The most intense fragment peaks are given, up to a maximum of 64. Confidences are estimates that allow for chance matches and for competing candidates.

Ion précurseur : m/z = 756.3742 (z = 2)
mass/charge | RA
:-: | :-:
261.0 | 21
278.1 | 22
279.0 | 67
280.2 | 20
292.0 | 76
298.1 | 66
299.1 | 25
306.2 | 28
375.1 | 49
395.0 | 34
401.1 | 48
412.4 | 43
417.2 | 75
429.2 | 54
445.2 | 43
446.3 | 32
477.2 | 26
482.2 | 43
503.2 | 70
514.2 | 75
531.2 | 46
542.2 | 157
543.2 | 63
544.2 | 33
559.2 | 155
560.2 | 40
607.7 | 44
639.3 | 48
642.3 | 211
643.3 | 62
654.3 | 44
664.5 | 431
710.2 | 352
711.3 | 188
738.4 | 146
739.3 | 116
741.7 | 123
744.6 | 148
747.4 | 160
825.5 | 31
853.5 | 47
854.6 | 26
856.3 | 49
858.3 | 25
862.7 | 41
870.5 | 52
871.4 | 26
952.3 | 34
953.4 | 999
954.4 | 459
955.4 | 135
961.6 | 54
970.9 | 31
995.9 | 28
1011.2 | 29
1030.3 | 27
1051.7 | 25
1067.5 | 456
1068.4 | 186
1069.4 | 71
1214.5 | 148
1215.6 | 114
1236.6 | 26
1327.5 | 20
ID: LALFNPDVC[Carbamidomethyl]WDR[Label:13C(6)], probability 99%
Formula: C62[13C]6H100N18O19S
Calculated mass: 1510.7334 Da
Mass error: +0.3 ppm
Intensity explained: 64%
Species: Homo sapiens
Fragment assignments:
- 482.2: y3
- 642.3: y4
- 856.3: y6
- 953.4: y7
- 477.2: y7 2+
- 1067.5: y8
- 1214.5: y9
- 607.7: y9 2+
- 1327.5: y10
- 664.5: y10 2+
- 298.1: b3
- 445.2: b4
- 559.2: b5
- 870.5: b8
- 278.1: y2-H2O
- 542.2: b5-NH3
- 639.3: b6-NH3
- 853.5: b8-NH3
- 417.2: a4
- 747.4: parent-H2O 2+
- 543.2: b5-NH3 iso1
- 560.2: b5 iso1
- 643.3: y4 iso1
- 854.6: b8-NH3 iso1
- 871.4: b8 iso1
- 954.4: y7 iso1
- 1068.4: y8 iso1
- 1215.6: y9 iso1

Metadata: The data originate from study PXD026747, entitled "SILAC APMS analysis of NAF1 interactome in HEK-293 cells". Sample: Homo sapiens. Experimental condition: strain: Flp-In T-REx 293; material: cells; time: 3 h induction. The digest was prepared with trypsin. The instrument used was LTQ Orbitrap Elite. Expect fragment mass errors of up to 0.5 m/z.